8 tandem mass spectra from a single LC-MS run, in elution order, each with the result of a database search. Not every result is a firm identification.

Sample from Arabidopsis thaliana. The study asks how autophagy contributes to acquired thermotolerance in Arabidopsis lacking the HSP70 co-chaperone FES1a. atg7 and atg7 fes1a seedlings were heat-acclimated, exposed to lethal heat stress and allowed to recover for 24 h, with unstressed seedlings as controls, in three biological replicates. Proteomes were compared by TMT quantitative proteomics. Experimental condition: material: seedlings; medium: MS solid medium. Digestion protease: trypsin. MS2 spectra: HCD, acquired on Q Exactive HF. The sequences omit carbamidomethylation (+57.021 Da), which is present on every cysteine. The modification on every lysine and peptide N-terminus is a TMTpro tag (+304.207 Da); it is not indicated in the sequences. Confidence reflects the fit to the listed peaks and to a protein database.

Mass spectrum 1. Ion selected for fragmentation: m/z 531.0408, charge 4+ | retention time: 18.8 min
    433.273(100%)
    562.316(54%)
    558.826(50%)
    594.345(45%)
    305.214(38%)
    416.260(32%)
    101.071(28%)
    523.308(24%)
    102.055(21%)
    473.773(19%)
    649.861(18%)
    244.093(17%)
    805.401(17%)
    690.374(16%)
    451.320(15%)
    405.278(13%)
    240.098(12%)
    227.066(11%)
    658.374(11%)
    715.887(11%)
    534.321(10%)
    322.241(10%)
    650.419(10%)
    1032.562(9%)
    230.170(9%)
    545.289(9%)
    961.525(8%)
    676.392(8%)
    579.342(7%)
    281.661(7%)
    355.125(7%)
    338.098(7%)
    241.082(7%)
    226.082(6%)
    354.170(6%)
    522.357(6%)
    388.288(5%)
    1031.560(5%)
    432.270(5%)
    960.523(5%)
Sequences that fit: {"QEQDQAAVDSHRK with an M+1 precursor": 0.90}
Interpreted peaks:
433.273 b1
562.316 b2
558.826 y7^2
594.345 y8^2
305.214 tag ion
416.260 y4^2
101.071 immonium Q
523.308 y6^2
102.055 immonium E
473.773 y5^2
649.861 y9-NH3^2
244.093 QD internal
805.401 b4
690.374 b3
451.320 y1
405.278 a1
658.374 y9^2
715.887 y10^2
534.321 a2
545.289 b2-NH3

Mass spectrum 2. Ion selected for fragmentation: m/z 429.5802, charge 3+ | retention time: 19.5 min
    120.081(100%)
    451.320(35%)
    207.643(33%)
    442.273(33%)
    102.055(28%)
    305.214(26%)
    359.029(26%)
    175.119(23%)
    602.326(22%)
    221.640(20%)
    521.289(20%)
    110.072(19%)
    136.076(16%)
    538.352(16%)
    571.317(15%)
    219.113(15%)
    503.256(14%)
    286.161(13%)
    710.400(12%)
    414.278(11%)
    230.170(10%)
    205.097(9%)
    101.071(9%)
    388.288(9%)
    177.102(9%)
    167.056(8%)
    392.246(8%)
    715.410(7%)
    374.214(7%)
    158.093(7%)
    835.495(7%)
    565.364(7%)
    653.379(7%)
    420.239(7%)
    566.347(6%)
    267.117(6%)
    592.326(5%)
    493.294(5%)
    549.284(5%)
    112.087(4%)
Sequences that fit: not identified

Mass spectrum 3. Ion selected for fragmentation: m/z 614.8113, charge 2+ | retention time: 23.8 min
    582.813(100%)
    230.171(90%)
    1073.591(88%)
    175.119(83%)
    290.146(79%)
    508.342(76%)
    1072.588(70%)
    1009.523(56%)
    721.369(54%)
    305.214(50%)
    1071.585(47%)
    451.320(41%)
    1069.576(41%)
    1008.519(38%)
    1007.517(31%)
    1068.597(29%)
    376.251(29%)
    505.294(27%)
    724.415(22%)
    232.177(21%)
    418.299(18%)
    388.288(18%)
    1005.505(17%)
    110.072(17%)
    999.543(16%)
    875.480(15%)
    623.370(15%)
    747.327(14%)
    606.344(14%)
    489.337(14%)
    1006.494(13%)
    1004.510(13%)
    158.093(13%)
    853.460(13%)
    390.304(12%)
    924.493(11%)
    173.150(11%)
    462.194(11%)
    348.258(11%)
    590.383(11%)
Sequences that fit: {"IATSM[+15.9949]DDR": 0.80, "something unlisted": 0.20}
Interpreted peaks:
582.813 precursor-CH4SO^2
175.119 y1
290.146 y2
305.214 tag ion
418.299 b1
875.480 b6-CH4SO
747.327 y7-CH4SO
489.337 b2
158.093 y1-NH3
390.304 a1
590.383 b3

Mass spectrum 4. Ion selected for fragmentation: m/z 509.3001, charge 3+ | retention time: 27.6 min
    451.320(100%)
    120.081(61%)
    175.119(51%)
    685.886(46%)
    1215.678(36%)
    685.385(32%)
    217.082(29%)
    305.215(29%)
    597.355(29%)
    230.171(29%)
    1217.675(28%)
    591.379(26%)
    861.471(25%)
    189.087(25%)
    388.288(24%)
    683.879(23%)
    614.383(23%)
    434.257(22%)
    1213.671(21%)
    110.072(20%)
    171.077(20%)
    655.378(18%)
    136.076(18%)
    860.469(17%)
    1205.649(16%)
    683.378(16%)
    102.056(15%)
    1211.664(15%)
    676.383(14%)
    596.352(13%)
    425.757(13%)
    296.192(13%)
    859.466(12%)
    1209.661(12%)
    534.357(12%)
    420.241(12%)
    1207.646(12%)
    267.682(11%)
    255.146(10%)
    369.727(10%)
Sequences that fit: {"ELEGGKER": 0.35, "something unlisted": 0.65}
Interpreted peaks:
175.119 y1
305.215 tag ion
434.257 b1
102.056 immonium E
676.383 b3
425.757 y5^2

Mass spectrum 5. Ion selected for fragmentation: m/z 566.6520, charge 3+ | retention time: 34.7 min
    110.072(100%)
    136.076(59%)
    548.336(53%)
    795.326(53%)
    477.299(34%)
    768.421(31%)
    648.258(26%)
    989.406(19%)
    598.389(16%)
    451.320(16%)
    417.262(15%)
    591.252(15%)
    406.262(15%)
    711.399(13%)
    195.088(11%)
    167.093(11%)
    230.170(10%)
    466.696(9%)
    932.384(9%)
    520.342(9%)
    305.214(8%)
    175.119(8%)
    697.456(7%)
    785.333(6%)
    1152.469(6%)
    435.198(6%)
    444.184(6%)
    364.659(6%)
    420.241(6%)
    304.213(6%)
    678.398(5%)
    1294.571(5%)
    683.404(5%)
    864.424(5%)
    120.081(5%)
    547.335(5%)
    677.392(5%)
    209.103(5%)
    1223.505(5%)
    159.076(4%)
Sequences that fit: unidentified

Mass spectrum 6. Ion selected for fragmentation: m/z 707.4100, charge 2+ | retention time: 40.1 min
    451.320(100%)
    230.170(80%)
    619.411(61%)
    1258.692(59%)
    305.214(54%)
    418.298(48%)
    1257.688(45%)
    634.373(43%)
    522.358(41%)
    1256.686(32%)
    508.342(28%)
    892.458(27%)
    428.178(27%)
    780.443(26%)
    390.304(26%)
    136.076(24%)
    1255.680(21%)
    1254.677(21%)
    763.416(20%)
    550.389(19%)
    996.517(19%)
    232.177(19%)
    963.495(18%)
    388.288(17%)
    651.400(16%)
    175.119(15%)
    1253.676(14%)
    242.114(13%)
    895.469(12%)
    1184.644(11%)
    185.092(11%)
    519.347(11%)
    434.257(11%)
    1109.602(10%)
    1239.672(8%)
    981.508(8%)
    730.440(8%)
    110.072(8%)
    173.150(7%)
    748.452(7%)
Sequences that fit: {"LTDEEAK": 0.95}
Interpreted peaks:
451.320 y1
305.214 tag ion
418.298 b1
634.373 b3
522.358 y2
892.458 b5
780.443 y4
390.304 a1
763.416 b4
996.517 y6
963.495 b6
651.400 y3
895.469 y5
519.347 b2

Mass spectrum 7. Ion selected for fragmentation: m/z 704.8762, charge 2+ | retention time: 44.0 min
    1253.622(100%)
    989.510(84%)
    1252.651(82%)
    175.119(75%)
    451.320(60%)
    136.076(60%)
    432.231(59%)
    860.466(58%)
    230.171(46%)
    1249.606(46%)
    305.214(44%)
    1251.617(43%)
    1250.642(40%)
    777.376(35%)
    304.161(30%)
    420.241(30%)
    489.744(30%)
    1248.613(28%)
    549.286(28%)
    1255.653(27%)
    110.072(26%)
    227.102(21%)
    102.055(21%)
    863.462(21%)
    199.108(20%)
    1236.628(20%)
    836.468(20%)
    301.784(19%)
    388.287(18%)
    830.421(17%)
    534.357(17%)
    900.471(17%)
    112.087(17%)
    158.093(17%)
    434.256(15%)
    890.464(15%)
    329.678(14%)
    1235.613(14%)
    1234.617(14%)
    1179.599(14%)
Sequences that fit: {"DEPMLTATAR": 0.85, "something unlisted": 0.15}
Interpreted peaks:
989.510 y9
175.119 y1
860.466 y8
305.214 tag ion
777.376 b4
420.241 b1
549.286 b2
102.055 immonium E
112.087 immonium R-NH3
158.093 y1-NH3
890.464 b5

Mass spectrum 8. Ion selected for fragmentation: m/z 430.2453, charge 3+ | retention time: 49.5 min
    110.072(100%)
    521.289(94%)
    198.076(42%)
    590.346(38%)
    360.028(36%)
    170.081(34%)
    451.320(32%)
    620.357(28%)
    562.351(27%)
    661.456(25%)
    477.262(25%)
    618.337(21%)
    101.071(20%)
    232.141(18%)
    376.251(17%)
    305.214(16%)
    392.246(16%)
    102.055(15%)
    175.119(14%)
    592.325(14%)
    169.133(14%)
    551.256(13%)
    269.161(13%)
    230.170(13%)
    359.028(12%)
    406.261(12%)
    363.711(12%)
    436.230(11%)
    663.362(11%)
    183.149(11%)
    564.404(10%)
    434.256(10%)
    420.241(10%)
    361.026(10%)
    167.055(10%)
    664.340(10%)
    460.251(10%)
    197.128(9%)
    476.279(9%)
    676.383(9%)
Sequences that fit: unassigned